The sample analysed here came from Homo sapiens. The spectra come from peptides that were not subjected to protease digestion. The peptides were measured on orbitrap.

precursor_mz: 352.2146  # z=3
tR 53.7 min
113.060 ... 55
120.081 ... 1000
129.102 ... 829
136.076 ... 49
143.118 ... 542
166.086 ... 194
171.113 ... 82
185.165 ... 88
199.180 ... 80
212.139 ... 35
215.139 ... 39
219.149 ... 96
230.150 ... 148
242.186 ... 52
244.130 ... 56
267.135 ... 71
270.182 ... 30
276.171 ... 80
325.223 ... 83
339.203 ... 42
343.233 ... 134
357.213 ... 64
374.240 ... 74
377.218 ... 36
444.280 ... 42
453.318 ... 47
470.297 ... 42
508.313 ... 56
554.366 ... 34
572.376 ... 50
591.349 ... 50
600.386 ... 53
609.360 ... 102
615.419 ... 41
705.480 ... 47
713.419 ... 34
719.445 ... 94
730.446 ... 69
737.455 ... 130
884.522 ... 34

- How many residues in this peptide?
  Length: 9 residues.

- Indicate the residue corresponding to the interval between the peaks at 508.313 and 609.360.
  Observed difference: 101.047. Matching residue: threonine (T). Residue mass: 101.048.

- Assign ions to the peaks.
  166.086 = y1+, 267.135 = y2+, 508.313 = y4+, 609.360 = y5+, 737.455 = y6+, 884.522 = y7+, 171.113 = b2+, 591.349 = y5-H2O+, 719.445 = y6-H2O+, 143.118 = a2+, 212.139 = int. KT-H2O, 215.139 = int. LT, 230.150 = int. KT, 242.186 = int. KL, 276.171 = int. FK, 325.223 = int. TKL-H2O, 343.233 = int. TKL, 377.218 = int. FKT, 444.280 = int. TKLT, 120.081 = imm. F

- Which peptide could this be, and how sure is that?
  AVFKTKLTF [99%]

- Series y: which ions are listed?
  y1, y2, y4, y5, y6 and y7.

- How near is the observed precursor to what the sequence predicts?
  The theoretical value, m/z 352.2147, yields a relative error of -0.3 ppm.

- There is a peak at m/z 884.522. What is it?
  The ion observed at m/z 884.522 is y7+. It represents the last 7 residues (FKTKLTF), charge 1+.